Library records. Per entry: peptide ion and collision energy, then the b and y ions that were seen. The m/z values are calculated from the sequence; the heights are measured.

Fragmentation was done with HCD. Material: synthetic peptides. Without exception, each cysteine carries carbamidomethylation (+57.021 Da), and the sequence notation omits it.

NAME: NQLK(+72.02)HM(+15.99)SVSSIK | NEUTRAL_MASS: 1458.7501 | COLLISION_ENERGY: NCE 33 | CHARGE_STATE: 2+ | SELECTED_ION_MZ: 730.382
M/Z  int %  annotation
147.113  45  y(1)+
243.109  100  b(2)+
260.197  18  y(2)+
347.229  17  y(3)+
356.193  49  b(3)+
434.261  26  y(4)+
452.731  5  y(8)++
464.221  6  b(7)++
533.329  5  y(5)+
556.309  14  b(4)+
609.332  8  y(10)++
620.361  19  y(6)+
693.368  13  b(5)+
767.397  18  y(7)+
904.456  49  y(8)+
927.435  5  b(7)+
1026.504  6  b(8)+
1104.572  20  y(9)+
1217.656  22  y(10)+
//

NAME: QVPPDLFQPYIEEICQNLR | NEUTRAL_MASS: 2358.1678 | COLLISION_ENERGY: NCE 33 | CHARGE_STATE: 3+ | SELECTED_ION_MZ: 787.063
M/Z  int %  annotation
175.119  100  y(1)+
228.134  39  b(2)+
288.203  20  y(2)+
325.187  12  b(3)+
402.246  45  y(3)+
530.305  10  y(4)+
650.351  15  b(6)+
690.335  36  y(5)+
797.419  12  b(7)+
803.419  35  y(6)+
925.478  25  b(8)+
932.462  24  y(7)+
1061.504  50  y(8)+
1174.589  27  y(9)+
1337.652  10  y(10)+
1434.705  29  y(11)+
//

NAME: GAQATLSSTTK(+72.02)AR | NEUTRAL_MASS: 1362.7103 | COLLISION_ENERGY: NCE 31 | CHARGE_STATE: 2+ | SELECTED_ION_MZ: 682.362
M/Z  int %  annotation
129.066  17  b(2)+
175.119  11  y(1)+
246.156  7  y(2)+
257.124  45  b(3)+
328.162  17  b(4)+
411.719  1  y(7)++
429.209  12  b(5)+
446.272  6  y(3)+
468.261  1  y(8)++
518.785  1  y(9)++
542.293  4  b(6)+
547.320  13  y(4)+
559.788  1  b(11)++
629.325  1  b(7)+
648.367  14  y(5)+
716.357  1  b(8)+
735.400  36  y(6)+
822.432  100  y(7)+
935.516  51  y(8)+
1036.563  53  y(9)+
1107.600  34  y(10)+
1118.569  1  b(11)+
1189.606  1  b(12)+
1235.659  1  y(11)+
//

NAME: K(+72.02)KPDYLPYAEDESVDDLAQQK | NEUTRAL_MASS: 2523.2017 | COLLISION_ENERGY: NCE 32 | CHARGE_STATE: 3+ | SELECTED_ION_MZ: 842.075
M/Z  int %  annotation
147.113  24  y(1)+
202.119  1  y(3)++
275.171  22  y(2)+
294.179  1  y(5)++
329.218  16  b(2)+
403.230  18  y(3)+
409.226  3  b(6)++
426.271  2  b(3)+
457.753  18  b(7)++
474.267  27  y(4)+
539.284  10  b(8)++
541.298  6  b(4)+
574.803  5  b(9)++
587.351  13  y(5)+
639.324  6  b(10)++
696.838  1  b(11)++
702.378  13  y(6)+
704.361  13  b(5)+
761.359  12  b(12)++
804.875  4  b(13)++
805.863  2  y(14)++
817.405  100  y(7)+
854.389  3  y(15)++
854.409  3  b(14)++
916.473  17  y(8)+
969.436  1  b(16)++
992.463  3  y(17)++
1003.505  25  y(9)+
1077.562  7  b(8)+
1098.503  2  y(19)++
1132.548  4  y(10)+
1148.599  11  b(9)+
1247.575  12  y(11)+
1277.641  6  b(10)+
1376.618  5  y(12)+
1392.668  3  b(11)+
1447.655  6  y(13)+
1521.711  2  b(12)+
1707.771  2  y(15)+
//

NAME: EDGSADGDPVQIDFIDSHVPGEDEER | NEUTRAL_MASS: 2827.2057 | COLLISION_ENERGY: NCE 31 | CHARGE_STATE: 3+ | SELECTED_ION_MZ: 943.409
M/Z  int %  annotation
175.119  28  y(1)+
245.077  8  b(2)+
302.098  8  b(3)+
304.162  10  y(2)+
339.140  1  y(5)++
389.130  8  b(4)+
433.204  9  y(3)+
460.167  4  b(5)+
534.241  1  y(9)++
548.231  4  y(4)+
575.194  2  b(6)+
632.216  1  b(7)+
734.295  7  y(6)+
747.243  6  b(8)+
765.347  3  y(13)++
822.860  5  y(14)++
831.348  100  y(7)+
844.296  2  b(9)+
930.416  10  y(8)+
992.966  9  y(17)++
1041.492  29  y(18)++
1067.475  3  y(9)+
1071.422  4  b(11)+
1099.006  2  y(19)++
1127.517  13  y(20)++
1154.507  21  y(10)+
1185.030  3  y(21)++
1269.534  13  y(11)+
1382.618  3  y(12)+
1529.687  1  y(13)+
1559.686  2  b(15)+
1644.714  4  y(14)+
1757.798  3  y(15)+
//

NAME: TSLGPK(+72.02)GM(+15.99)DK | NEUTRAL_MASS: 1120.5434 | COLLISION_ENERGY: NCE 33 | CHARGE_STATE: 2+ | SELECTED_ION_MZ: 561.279
M/Z  int %  annotation
147.113  4  y(1)+
189.087  32  b(2)+
262.140  4  y(2)+
302.171  2  b(3)+
333.660  1  y(5)++
359.193  4  b(4)+
382.186  50  y(6)++
409.175  3  y(3)+
410.697  44  y(7)++
456.245  1  b(5)+
466.197  32  y(4)+
467.239  22  y(8)++
510.755  1  y(9)++
666.313  10  y(5)+
763.365  47  y(6)+
820.387  100  y(7)+
933.471  22  y(8)+
1020.503  3  y(9)+
//

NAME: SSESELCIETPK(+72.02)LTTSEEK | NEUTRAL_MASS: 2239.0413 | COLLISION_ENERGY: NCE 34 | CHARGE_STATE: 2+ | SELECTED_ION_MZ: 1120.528
M/Z  int %  annotation
304.114  13  b(3)+
492.230  14  y(4)+
593.278  29  y(5)+
633.273  9  b(6)+
694.325  44  y(6)+
724.380  9  y(12)++
807.409  27  y(7)+
1104.578  100  y(9)+
1205.626  42  y(10)+
1334.669  50  y(11)+
1447.753  28  y(12)+
//

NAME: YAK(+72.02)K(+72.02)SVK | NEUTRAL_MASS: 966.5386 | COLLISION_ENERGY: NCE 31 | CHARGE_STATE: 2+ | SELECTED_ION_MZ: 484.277
M/Z  int %  annotation
147.113  35  y(1)+
235.108  33  b(2)+
246.181  9  y(2)+
318.174  1  b(4)++
333.213  25  y(3)+
361.690  3  b(5)++
367.226  11  y(5)++
402.745  12  y(6)++
411.224  1  b(6)++
435.224  20  b(3)+
533.329  43  y(4)+
635.340  3  b(4)+
722.372  2  b(5)+
733.445  97  y(5)+
804.483  100  y(6)+
821.440  1  b(6)+
//

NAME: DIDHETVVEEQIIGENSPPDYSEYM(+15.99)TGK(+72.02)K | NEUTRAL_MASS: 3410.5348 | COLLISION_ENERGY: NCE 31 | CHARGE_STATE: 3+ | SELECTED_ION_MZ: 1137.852
M/Z  int %  annotation
147.113  14  y(1)+
229.118  3  b(2)+
344.145  4  b(3)+
347.229  11  y(2)+
404.250  7  y(3)+
455.219  14  b(8)++
505.298  18  y(4)+
519.741  16  b(9)++
584.262  21  b(10)++
648.291  12  b(11)++
652.333  17  y(5)+
703.811  4  y(11)++
704.833  17  b(12)++
711.294  5  b(6)+
752.337  100  y(12)++
761.375  8  b(13)++
795.853  6  y(13)++
810.363  18  b(7)+
815.397  17  y(6)+
909.431  39  b(8)+
944.439  2  y(7)+
954.945  7  b(17)++
1002.449  9  y(17)++
1031.471  9  y(8)+
1038.474  17  b(9)+
1123.020  3  y(19)++
1167.516  19  b(10)+
1194.535  11  y(9)+
1295.575  32  b(11)+
1406.614  10  y(11)+
1408.659  29  b(12)+
1466.176  2  y(25)++
1503.667  36  y(12)+
1504.653  23  b(26)++
1521.743  38  b(13)+
1578.765  7  b(14)+
1590.699  2  y(13)+
1821.850  2  b(16)+
1890.806  6  y(16)+
//

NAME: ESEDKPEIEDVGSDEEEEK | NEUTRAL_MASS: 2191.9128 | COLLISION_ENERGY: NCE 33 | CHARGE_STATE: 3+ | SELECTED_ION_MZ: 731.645
M/Z  int %  annotation
147.113  7  y(1)+
217.082  9  b(2)+
276.155  10  y(2)+
346.124  2  b(3)+
405.198  7  y(3)+
433.175  2  y(7)++
461.151  3  b(4)+
511.220  2  y(9)++
534.241  7  y(4)+
586.751  2  b(10)++
589.246  2  b(5)+
663.283  13  y(5)+
778.310  13  y(6)+
815.342  4  b(7)+
865.342  20  y(7)+
866.892  2  y(15)++
922.364  100  y(8)+
928.426  4  b(8)+
1021.432  16  y(9)+
1032.442  2  y(18)++
1057.468  3  b(9)+
1136.459  16  y(10)+
1172.495  21  b(10)+
1265.502  5  y(11)+
1604.681  2  y(14)+
//

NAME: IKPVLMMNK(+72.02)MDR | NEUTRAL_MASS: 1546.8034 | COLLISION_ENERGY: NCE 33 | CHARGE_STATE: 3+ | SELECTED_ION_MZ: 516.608
M/Z  int %  annotation
175.119  61  y(1)+
242.186  13  b(2)+
290.146  30  y(2)+
311.155  6  y(4)++
368.176  5  y(5)++
421.186  70  y(3)+
433.697  5  y(6)++
438.307  15  b(4)+
551.392  12  b(5)+
621.302  54  y(4)+
653.819  2  y(10)++
682.432  15  b(6)+
687.353  2  b(11)++
717.867  4  y(11)++
735.345  100  y(5)+
813.473  2  b(7)+
866.386  74  y(6)+
927.515  3  b(8)+
997.426  36  y(7)+
1110.510  45  y(8)+
1209.579  11  y(9)+
1306.632  2  y(10)+
//

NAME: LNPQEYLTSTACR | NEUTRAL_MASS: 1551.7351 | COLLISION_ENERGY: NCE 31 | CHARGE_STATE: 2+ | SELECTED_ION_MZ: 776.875
M/Z  int %  annotation
175.119  20  y(1)+
228.134  31  b(2)+
325.187  3  b(3)+
335.150  7  y(2)+
348.161  1  y(6)++
404.703  1  y(7)++
406.187  13  y(3)+
453.246  1  b(4)+
486.234  3  y(8)++
507.234  14  y(4)+
582.288  4  b(5)+
594.266  33  y(5)+
614.785  1  y(10)++
663.311  100  y(11)++
695.314  80  y(6)+
720.333  2  y(12)++
745.352  4  b(6)+
808.398  58  y(7)+
959.483  1  b(8)+
971.461  69  y(8)+
1100.504  71  y(9)+
1228.563  17  y(10)+
1325.615  40  y(11)+
//